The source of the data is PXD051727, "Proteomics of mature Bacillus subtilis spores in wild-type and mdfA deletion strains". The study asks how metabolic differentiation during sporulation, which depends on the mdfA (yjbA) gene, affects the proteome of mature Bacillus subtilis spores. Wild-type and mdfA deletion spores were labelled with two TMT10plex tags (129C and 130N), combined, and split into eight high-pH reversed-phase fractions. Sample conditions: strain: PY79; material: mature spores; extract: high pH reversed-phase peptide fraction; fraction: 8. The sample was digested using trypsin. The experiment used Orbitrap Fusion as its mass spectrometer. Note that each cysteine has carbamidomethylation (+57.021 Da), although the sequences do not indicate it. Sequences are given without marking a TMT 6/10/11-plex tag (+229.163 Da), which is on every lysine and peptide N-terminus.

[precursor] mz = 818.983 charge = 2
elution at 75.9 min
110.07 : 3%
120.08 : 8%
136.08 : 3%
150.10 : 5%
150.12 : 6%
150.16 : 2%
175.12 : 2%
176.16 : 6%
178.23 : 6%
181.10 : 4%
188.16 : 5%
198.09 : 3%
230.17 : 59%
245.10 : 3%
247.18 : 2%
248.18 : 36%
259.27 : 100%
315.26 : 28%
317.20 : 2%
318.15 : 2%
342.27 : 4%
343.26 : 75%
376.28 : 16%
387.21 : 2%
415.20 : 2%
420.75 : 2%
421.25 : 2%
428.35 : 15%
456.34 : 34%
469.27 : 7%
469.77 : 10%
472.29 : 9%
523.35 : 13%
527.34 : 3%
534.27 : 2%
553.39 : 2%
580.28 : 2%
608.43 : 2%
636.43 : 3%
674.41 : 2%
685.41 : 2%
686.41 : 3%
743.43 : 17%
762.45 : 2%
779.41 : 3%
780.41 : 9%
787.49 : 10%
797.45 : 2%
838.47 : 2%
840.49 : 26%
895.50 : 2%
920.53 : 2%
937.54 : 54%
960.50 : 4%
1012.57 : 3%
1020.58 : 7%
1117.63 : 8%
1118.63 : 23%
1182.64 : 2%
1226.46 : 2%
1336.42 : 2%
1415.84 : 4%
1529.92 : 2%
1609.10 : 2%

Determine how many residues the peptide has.
Residues: 10.

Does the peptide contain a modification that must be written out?
Yes: oxidation on M4.

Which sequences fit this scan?
1. LIPM[Oxidation]PPGYFK (0.99)

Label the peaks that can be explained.
120.08 = Imm-F, 136.08 = Imm-Y, 230.17 = cleaved tag, 245.10 = internal PM[Oxidation], 315.26 = a1, 318.15 = internal PGY, 343.26 = b1, 376.28 = y1, 415.20 = internal PPGY, 420.75 = y5^2, 428.35 = a2, 456.34 = b2, 469.27 = y6^2, 523.35 = y2, 534.27 = y7-17^2, 553.39 = b3, 636.43 = b4-64, 686.41 = y3, 743.43 = y4, 840.49 = y5, 937.54 = y6, 1020.58 = y7-64, 1117.63 = y8-64

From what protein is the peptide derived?
Oligopeptide transport ATP-binding protein OppD (oppD, P24136), residues 60 to 69.

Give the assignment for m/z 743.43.
You are looking at y4 at m/z 743.43, which corresponds to the last 4 residues (GYFK), charge 1+.